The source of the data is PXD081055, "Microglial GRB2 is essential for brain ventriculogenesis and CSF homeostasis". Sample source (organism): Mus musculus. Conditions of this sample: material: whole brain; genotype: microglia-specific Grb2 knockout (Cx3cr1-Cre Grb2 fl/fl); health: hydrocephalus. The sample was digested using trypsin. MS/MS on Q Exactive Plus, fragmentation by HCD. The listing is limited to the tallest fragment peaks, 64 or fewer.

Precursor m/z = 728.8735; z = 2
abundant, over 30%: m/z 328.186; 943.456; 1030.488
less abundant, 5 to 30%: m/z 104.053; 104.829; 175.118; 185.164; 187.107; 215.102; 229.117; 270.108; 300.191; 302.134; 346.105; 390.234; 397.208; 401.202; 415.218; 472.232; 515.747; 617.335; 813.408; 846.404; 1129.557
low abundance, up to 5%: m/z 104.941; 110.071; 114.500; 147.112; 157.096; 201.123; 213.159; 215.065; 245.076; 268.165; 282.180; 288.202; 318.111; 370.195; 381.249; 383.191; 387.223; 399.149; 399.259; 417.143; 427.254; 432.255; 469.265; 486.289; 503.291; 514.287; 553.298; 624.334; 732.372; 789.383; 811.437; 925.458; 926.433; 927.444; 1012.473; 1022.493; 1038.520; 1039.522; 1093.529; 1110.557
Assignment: VDIVSPGGDNAGSLR (secure, 99%)
Modifications: none
Chemical formula: C60H101N19O23
Precursor error: +0.5 ppm
Matched intensity: 73%
Cleavages seen: 11 of 14
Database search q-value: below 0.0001
From protein: G protein-regulated inducer of neurite outgrowth 1 (Gprin1, Q3UNH4)
Protein positions: 178-192
Taxon: Mus musculus
Precursor neutral mass: 1455.732 Da
Residues whose order the peaks leave open: V1-D2, G8-D9, G12-S13
Peak labels: 175.118 (y1+) | 185.164 (internal IV-CO) | 187.107 (a2+) | 201.123 (internal SL) | 213.159 (internal IV) | 215.102 (b2+) | 229.117 (internal DI) | 288.202 (y2+) | 300.191 (a3+) | 328.186 (b3+) | 399.259 (a4+) | 415.218 (internal DIVS) | 427.254 (b4+) | 432.255 (y4+) | 472.232 (y10++) | 486.289 (a5+) | 503.291 (y5+) | 514.287 (b5+) | 515.747 (y11++) | 617.335 (y6+) | 789.383 (y8+) | 846.404 (y9+) | 926.433 (y10-NH3+) | 943.456 (y10+) | 1012.473 (y11-H2O+) | 1030.488 (y11+) | 1129.557 (y12+)